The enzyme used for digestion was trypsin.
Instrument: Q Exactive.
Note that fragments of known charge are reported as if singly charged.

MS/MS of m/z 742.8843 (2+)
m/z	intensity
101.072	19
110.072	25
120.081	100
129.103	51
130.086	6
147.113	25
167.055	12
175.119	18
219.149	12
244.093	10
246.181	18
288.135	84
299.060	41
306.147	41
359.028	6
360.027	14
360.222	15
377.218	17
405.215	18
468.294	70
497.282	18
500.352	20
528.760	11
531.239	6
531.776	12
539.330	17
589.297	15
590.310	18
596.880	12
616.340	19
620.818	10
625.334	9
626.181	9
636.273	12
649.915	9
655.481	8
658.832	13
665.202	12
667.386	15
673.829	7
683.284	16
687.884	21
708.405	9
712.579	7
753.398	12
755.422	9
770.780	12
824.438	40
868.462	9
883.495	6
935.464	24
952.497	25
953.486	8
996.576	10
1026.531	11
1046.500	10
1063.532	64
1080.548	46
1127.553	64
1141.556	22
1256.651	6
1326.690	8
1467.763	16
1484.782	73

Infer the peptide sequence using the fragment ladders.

Precursor at m/z 742.8843 and 2+, hence neutral mass 1483.754 Da.

Reading from the C-terminal end, the y series starts at water plus a proton (19.018):
y1 147.113: +128.095 = K
y2 246.181: +99.068 = V
y3 360.222: +114.041 = N
y4 497.282: +137.060 = H
y5 625.334: +128.052 = Q
y6 753.398: +128.064 = Q
y7 824.438: +71.040 = A
y8 952.497: +128.059 = Q
y9 1080.548: +128.051 = Q
y11 1326.690: +246.142 = a gap that fits F + V (order open)
From the final y ion to the whole peptide (MH+): 158.07 = a gap that fits A + S, or G + T (order open)

b fragments, read from the N-terminus, starting with one proton (1.007):
b(n) 306.147: +305.140 = a gap of unknown composition
b(n) 405.215: +99.068 = V

Joining the ladders at b 306.147 and y 1326.690: 147.07 = F

Partial sequence: [158.07]FVQQAQQHNVK.

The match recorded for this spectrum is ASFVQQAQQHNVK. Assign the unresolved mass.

AS weighs 158.069, for the gap of 158.07.
The whole peptide comes to 1483.753 Da, against 1483.754 measured.

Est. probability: 99%
Fragment assignments: 101.07 is Q immonium; 110.07 is H immonium; 120.08 is F immonium; 129.10 is y1-H2O; 130.09 is y1-NH3; 147.11 is y1; 246.18 is y2; 288.14 is b3-H2O; 306.15 is b3; 360.22 is y3; 377.22 is a4; 405.22 is b4; 497.28 is y4; 590.31 is y10(2+); 625.33 is y5; 753.40 is y6; 824.44 is y7; 935.46 is y8-NH3; 952.50 is y8; 1063.53 is y9-NH3; 1080.55 is y9; 1326.69 is y11